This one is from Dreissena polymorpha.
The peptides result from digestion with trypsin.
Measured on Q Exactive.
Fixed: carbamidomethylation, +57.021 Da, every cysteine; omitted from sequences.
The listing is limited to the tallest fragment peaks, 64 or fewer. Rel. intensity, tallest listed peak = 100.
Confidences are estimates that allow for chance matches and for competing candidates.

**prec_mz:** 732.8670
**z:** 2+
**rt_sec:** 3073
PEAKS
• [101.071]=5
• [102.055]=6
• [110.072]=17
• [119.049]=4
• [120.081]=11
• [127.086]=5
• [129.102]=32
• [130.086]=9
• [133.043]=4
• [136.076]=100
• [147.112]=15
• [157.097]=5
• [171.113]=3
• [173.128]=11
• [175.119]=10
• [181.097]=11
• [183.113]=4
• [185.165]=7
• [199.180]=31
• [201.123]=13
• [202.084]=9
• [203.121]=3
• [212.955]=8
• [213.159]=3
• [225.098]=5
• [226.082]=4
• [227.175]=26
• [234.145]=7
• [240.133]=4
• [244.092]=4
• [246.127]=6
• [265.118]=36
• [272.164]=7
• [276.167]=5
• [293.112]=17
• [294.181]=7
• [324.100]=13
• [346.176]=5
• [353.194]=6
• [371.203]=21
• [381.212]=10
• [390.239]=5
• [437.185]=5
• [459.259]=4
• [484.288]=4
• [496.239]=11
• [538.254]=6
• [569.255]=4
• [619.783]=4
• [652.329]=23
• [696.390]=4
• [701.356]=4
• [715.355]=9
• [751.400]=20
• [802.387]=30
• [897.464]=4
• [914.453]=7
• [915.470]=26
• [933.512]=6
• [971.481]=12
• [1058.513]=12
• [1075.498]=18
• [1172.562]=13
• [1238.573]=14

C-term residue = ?
Lysine, written K.

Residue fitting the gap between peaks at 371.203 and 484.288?
Subtraction gives 113.085, which matches the residue mass of leucine or isoleucine (L/I) (113.084).

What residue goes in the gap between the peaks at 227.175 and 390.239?
For a gap of 163.064, the match is tyrosine (Y), with residue mass 163.063.

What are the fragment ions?
147.112,y_1
234.145,y_2
371.203,y_3
484.288,y_4
715.355,y_6
802.387,y_7
915.470,y_8
1075.498,y_9
538.254,y_9 2+
1238.573,y_10
619.783,y_10 2+
227.175,b_2
390.239,b_3
129.102,y_1-H2O
130.086,y_1-NH3
353.194,y_3-H2O
897.464,y_8-H2O
199.180,a_2
173.128,int IS-CO
183.113,int IS-H2O
201.123,int IS
225.098,int HS
324.100,int YC
437.185,int LYC
110.072,imm. H
133.043,imm. C(cam)
136.076,imm. Y

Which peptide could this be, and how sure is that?
  LLYCISCAIHSK, fairly confident, 90%